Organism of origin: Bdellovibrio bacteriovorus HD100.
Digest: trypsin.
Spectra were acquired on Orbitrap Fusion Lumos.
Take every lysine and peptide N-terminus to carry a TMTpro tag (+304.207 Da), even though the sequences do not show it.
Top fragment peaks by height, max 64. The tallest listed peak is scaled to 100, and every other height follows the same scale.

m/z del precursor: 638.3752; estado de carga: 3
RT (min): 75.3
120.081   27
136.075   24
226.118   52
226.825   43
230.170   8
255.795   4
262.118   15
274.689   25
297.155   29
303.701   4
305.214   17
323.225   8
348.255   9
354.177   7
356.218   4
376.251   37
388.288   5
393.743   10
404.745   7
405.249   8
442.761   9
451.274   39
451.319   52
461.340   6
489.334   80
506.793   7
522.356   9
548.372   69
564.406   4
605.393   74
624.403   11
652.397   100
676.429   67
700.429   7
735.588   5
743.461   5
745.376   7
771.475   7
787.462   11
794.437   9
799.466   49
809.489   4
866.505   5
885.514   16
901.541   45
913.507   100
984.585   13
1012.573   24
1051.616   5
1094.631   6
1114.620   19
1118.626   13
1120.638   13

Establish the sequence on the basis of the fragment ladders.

Precursor neutral mass is 1912.104 Da (m/z 638.3752, charge state 3+).

y series | from C-terminus | start H2O + H+ (19.018):
y1 451.319: +432.301 = K(+304.21)
y2 548.372: +97.053 = P
y3 605.393: +57.021 = G
y4 676.429: +71.036 = A
y6 901.541: +225.112 = possibly P + Q
From the final y ion to the whole peptide (MH+): 1011.57 = a gap, not read here

b ions in order from the N-terminus, measured from a proton (1.007):
b1 376.251: +375.244 = A with the terminal +304.21
b2 489.334: +113.083 = L/I
b3 652.397: +163.063 = Y
b4 799.466: +147.069 = F
b5 913.507: +114.041 = N
b6 1012.573: +99.066 = V

What the steps support is ALYFNV[225.112]AGPK; they leave the rest open. Any L could be I.

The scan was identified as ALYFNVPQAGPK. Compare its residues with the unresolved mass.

- PQ: calculated 225.111, observed 225.112
The whole peptide comes to 1912.107 Da, against 1912.104 measured.

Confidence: 99%
Assignments:
451.319: y1
548.372: y2
274.689: y2²⁺
605.393: y3
676.429: y4
901.541: y6
451.274: y6²⁺
376.251: b1
489.334: b2
652.397: b3
799.466: b4
913.507: b5
1012.573: b6
787.462: y5-NH3
442.761: y6-NH3²⁺
348.255: a1
461.340: a2
624.403: a3
771.475: a4
885.514: a5
984.585: a6
226.118: int(PQ)
262.118: int(FN)
297.155: int(PQA)
354.177: int(PQAG)
120.081: imm. F
136.075: imm. Y
305.214: intact tag